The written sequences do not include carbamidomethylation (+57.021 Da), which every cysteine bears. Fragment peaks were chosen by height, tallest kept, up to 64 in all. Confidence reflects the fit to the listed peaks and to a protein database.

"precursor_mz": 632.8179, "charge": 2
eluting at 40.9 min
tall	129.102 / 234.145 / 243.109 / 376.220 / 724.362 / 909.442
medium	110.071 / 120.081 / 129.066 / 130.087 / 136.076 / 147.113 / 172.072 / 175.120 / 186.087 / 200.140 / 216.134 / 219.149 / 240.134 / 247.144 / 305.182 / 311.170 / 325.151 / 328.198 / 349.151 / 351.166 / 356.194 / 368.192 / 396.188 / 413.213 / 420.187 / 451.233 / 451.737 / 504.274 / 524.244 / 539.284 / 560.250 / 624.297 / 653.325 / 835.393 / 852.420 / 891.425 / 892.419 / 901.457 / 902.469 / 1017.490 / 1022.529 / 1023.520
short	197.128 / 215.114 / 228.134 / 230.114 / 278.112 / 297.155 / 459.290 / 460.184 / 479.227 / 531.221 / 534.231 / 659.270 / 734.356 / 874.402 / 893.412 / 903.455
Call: AGNLGQANYAASK (very high)
Cleavages seen: 11 of 12
Source protein: (3R)-3-hydroxyacyl-CoA dehydrogenase (DPMN_154077, A0A9D4FMR3)
Residues: 154-166
Observed mass: 1263.621 Da
Peak annotations: 129.066 = b2, 129.102 = y1-H2O, 130.087 = y1-NH3, 136.076 = Y immonium, 147.113 = y1, 172.072 = internal GN, 186.087 = internal GQ, 200.140 = internal NL-CO, 215.114 = a3, 216.134 = y2-H2O, 228.134 = internal NL, 230.114 = internal AAS, 234.145 = y2, 243.109 = b3, 278.112 = internal NY, 305.182 = y3, 328.198 = a4, 349.151 = internal ANY, 356.194 = b4, 376.220 = y4, 396.188 = b5-NH3, 413.213 = b5, 420.187 = internal ANYA, 524.244 = b6-NH3, 539.284 = y5, 653.325 = y6, 724.362 = y7, 835.393 = y8-NH3, 852.420 = y8, 891.425 = y9-H2O, 892.419 = y9-NH3, 909.442 = y9, 1022.529 = y10

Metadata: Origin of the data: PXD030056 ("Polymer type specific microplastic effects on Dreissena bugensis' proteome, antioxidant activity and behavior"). Taxon: Dreissena rostriformis bugensis. Recorded for this sample: material: digestive gland. The protease used was trypsin. Measured on Q Exactive HF-X.